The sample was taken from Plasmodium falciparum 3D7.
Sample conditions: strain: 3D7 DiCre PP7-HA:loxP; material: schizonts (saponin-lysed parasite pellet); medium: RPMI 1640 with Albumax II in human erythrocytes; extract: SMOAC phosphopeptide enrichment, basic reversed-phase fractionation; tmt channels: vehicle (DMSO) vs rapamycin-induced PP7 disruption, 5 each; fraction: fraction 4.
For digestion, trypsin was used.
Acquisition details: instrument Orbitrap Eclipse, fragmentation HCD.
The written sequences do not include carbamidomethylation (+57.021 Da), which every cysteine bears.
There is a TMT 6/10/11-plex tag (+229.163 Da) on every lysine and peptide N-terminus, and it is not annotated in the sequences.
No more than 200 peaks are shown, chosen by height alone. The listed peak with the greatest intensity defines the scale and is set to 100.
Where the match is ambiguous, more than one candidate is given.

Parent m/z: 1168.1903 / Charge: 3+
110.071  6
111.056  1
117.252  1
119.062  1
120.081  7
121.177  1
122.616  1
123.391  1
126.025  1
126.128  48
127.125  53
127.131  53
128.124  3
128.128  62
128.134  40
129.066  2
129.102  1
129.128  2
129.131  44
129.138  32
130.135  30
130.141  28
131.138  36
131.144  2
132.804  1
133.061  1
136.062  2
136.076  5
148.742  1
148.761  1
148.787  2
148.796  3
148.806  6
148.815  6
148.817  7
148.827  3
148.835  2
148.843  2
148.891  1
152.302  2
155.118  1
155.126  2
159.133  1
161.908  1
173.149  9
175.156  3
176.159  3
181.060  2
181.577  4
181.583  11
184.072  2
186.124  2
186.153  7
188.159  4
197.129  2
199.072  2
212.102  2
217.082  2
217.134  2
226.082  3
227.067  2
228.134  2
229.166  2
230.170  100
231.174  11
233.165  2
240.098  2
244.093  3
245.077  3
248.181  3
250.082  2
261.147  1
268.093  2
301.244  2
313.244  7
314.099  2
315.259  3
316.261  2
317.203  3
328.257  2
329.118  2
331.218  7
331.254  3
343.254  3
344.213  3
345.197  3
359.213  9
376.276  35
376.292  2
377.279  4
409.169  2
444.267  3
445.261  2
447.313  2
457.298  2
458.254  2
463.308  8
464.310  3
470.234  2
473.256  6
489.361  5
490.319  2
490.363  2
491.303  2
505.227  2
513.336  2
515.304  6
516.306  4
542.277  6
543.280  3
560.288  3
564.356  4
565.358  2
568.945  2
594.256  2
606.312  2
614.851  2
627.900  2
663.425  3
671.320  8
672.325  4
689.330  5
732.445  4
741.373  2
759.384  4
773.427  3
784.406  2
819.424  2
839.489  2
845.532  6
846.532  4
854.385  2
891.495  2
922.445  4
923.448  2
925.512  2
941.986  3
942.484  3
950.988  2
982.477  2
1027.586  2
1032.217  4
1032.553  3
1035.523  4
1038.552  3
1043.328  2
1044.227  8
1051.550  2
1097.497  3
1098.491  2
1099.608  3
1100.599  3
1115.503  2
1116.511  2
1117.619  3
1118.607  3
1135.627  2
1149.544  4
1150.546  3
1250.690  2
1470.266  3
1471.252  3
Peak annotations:
376.276 → y1
463.308 → y2
564.356 → y3
663.425 → y4
359.213 → b1
473.256 → b2
560.288 → b3
689.330 → b4
732.445 → y5-H3PO4
845.532 → y6-H3PO4
542.277 → b3-H2O
671.320 → b4-H2O
784.406 → b5-H2O
1115.503 → b8-H3PO4
331.218 → a1
445.261 → a2
230.170 → cleaved tag
126.128 → tag reporter
127.125 → tag reporter
127.131 → tag reporter
128.124 → tag reporter
128.128 → tag reporter
128.134 → tag reporter
129.128 → tag reporter
129.131 → tag reporter
129.138 → tag reporter
130.135 → tag reporter
130.141 → tag reporter
131.138 → tag reporter
131.144 → tag reporter
231.174 → cleaved tag M+1
377.279 → y1 M+1
464.310 → y2 M+1
543.280 → b3-H2O M+1
565.358 → y3 M+1
672.325 → b4-H2O M+1
846.532 → y6-H3PO4 M+1
1116.511 → b8-H3PO4 M+1
Best hit: ENSEIES[Phospho]DIEANKIS[Phospho]S[Phospho]DIS[Phospho]VTSK
Confidence in the match: probable
Modified residues: phosphorylation on S7, phosphorylation on S15, phosphorylation on S16 and phosphorylation on S19
Monoisotopic mass: 3501.5464 Da
Intensity explained: 67%
Taxon: Plasmodium falciparum